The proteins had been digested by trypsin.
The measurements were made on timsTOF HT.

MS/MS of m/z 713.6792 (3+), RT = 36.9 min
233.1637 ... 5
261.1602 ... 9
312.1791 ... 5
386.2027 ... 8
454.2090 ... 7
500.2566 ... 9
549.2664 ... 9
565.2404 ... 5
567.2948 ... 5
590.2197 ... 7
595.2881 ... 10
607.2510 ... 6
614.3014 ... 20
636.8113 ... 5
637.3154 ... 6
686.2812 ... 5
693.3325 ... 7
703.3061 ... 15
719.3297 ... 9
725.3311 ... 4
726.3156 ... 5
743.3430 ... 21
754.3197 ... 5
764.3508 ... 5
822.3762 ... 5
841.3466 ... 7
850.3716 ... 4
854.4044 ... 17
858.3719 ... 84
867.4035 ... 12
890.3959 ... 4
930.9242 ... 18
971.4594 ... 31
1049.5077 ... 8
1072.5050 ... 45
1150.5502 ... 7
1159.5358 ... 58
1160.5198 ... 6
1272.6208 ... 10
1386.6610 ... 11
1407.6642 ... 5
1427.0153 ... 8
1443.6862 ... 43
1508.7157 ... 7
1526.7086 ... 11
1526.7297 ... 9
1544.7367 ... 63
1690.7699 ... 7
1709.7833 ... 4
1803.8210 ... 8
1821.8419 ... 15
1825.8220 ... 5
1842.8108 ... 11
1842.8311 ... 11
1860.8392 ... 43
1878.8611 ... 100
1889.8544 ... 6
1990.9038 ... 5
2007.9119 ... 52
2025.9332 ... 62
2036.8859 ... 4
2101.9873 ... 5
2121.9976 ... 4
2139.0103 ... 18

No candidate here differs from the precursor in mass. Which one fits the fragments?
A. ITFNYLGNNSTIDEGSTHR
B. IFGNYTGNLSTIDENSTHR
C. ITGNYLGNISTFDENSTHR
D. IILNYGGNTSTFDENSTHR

B, i.e. IFGNYTGNLSTIDENSTHR.

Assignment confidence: 99%
Peak identities: 1878.8611 y17, 858.3719 y7, 1544.7367 y14, 2025.9332 y18, 1159.5358 y10, 2007.9119 y18-H2O, 1072.5050 y9, 1860.8392 y17-H2O, 1443.6862 y13, 971.4594 y8, 743.3430 y6, 614.3014 y5, 930.9242 y17-H2O²⁺, 2139.0103 precursor, 854.4044 y15²⁺, 1821.8419 y16, 867.4035 b8, 1386.6610 y12, 595.2881 b5, 1272.6208 y11, 261.1602 b2, 500.2566 y4, 1526.7297 y14-H2O, 1803.8210 y16-H2O, 386.2027 int TGNL, 1049.5077 b10-H2O, 1150.5502 b11-H2O, 841.3466 y7-NH3, 1690.7699 y15-NH3, 637.3154 y11²⁺ isotope, 764.3508 y14-NH3²⁺, 567.2948 a5, 312.1791 y2, 233.1637 a2, 726.3156 y6-NH3, 636.8113 y11²⁺, 850.3716 b8-NH3, 1709.7833 b16-NH3, 725.3311 y6-H2O